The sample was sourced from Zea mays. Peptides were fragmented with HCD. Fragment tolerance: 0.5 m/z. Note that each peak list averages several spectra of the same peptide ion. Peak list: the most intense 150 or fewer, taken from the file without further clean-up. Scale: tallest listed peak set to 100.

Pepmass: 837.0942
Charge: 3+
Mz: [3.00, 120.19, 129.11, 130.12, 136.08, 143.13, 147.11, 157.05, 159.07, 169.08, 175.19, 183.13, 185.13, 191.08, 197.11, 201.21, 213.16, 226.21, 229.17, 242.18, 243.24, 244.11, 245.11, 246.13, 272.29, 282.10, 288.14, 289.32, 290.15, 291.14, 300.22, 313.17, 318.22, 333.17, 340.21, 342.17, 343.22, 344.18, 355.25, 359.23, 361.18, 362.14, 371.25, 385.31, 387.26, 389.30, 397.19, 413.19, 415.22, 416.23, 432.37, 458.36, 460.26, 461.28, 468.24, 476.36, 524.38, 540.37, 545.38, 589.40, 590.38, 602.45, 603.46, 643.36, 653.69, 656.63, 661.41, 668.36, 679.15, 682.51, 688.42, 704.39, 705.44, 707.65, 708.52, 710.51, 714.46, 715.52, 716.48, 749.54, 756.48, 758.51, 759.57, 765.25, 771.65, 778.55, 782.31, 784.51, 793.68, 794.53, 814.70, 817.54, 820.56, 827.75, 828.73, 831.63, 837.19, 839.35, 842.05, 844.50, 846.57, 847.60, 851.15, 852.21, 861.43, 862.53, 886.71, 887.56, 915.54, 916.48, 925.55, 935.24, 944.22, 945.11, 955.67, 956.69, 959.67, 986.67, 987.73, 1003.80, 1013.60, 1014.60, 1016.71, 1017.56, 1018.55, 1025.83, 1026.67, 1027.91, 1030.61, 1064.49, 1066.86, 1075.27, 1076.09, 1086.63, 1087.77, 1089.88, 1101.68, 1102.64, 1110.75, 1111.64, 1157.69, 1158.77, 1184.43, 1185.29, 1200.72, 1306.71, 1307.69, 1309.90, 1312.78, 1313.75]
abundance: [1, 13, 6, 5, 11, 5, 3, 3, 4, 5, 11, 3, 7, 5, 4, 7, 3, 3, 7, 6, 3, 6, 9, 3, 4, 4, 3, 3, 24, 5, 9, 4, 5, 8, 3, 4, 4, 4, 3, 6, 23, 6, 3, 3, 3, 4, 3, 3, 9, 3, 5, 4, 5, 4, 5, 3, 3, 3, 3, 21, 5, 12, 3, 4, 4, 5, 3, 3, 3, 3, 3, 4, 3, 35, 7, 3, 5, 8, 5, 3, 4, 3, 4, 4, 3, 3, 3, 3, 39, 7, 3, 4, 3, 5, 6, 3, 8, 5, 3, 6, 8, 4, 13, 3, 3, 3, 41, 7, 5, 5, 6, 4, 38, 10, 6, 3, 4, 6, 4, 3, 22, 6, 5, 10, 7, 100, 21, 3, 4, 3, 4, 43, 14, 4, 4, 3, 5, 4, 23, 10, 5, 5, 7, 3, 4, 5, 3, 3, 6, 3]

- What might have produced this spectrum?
  AAFAVYDADGDGRITAAELGSVLAR
Chance of being right: 0.99

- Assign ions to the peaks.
  175.19 → y1
359.23 → y3
545.38 → y5
602.45 → y6
715.52 → y7
844.50 → y8
915.54 → y9
986.67 → y10
1087.77 → y11
1200.72 → y12
707.65 → y14++
793.68 → y16++
851.15 → y17++
886.71 → y18++
944.22 → y19++
1025.83 → y20++
1075.27 → y21++
1110.75 → y22++
143.13 → b2
290.15 → b3
361.18 → b4
460.26 → b5
1017.56 → b21-H2O++
120.19 → imm F
136.08 → imm Y
362.14 → b4 M+1
603.46 → y6 M+1
716.48 → y7 M+1
987.73 → y10 M+1

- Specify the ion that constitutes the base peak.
  m/z 1025.83 represents y20++, namely the last 20 residues (YDADGDGRITAAELGSVLAR), charge 2+.

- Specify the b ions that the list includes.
  b2, b3, b4 and b5.

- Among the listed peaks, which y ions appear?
  y1, y3, y5, y6, y7, y8, y9, y10, y11, y12, y14, y16, y17, y18, y19, y20, y21 and y22.

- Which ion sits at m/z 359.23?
  The peak at m/z 359.23 comes from y3, that is, the last 3 residues (LAR), charge 1+.